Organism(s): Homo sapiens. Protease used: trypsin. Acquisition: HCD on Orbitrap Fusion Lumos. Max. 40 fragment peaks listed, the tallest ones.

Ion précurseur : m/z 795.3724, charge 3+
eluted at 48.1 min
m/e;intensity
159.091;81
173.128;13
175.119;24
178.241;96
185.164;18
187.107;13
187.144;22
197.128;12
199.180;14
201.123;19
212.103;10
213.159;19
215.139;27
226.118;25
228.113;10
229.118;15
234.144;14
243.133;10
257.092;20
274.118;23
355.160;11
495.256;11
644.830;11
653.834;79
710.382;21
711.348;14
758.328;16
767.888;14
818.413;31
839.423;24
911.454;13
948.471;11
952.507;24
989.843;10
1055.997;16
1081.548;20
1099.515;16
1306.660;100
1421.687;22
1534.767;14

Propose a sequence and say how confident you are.
WSSSDWTLDPQELESKFNSK
Confidence: secure, 99%

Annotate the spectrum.
159.091 is imm. W, 187.144 is int TL-CO, 197.128 is int TL-H2O, 201.123 is int LD-CO, 215.139 is int TL, 226.118 is int PQ, 229.118 is int LD, 234.144 is y2, 243.133 is int EL, 274.118 is b2, 355.160 is int PQE, 495.256 is y4, 644.830 is y11-H2O++, 653.834 is y11++, 710.382 is y6, 711.348 is y12++, 767.888 is y13++, 818.413 is y14++, 839.423 is y7, 911.454 is y15++, 952.507 is y8, 1055.997 is y18++, 1081.548 is y9, 1099.515 is y19++, 1306.660 is y11, 1421.687 is y12, 1534.767 is y13

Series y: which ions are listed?
y2, y4, y6, y7, y8, y9, y11, y12, y13, y14, y15, y18 and y19.

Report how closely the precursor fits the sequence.
-0.6 ppm, based on a calculated m/z of 795.3729.

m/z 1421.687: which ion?
Peak at m/z 1421.687, assigned y12: the last 12 residues (DPQELESKFNSK), charge 1+.

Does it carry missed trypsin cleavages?
Total missed: 1 (after K16).